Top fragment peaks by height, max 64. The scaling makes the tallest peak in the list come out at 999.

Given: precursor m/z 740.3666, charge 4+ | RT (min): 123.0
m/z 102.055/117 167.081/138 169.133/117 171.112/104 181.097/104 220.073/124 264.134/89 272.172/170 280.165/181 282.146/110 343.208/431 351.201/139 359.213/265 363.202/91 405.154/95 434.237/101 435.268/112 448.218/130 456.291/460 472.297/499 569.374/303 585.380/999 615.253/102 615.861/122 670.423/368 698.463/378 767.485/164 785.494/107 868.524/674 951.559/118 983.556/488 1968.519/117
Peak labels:
- y2 +PR, 272.172
- y3 +A, 343.208
- y4 +I, 456.291
- y5 +L, 569.374
- y6 +T, 670.423
- y8 +PT, 868.524
- b1 +(tmt)-E, 359.213
- b2 +L, 472.297
- b3 +I, 585.380
- b4 +L, 698.463
- b5 +S, 785.494
- y9-H3PO4, 951.559
- b5-H2O, 767.485
- b7-H3PO4, 983.556
- int AV, 171.112
- imm. E, 102.055
Candidate peptides:
1) (tmt)-ELILSS(ph)EPS(ph)PAVTPVT(ph)PTTLIAPR [30%]
2) (tmt)-ELILSS(ph)EPSPAVT(ph)PVT(ph)PTTLIAPR [30%]
3) (tmt)-ELILSSEPS(ph)PAVT(ph)PVT(ph)PTTLIAPR [20%]
4) (tmt)-ELILSS(ph)EPS(ph)PAVT(ph)PVTPTTLIAPR [15%]
Protein match: Sorting nexin-2 (Snx2, Q9CWK8)
Residues: 89-112
Neutral mass: 2957.437 Da

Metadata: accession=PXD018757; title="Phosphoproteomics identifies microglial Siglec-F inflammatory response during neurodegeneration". Taxonomy: Mus musculus. Conditions of this sample: method: TMT labelled, phosphopeptide enrichment, LC-MS/MS. The peptides come from proteins digested with trypsin. Fragmentation: HCD.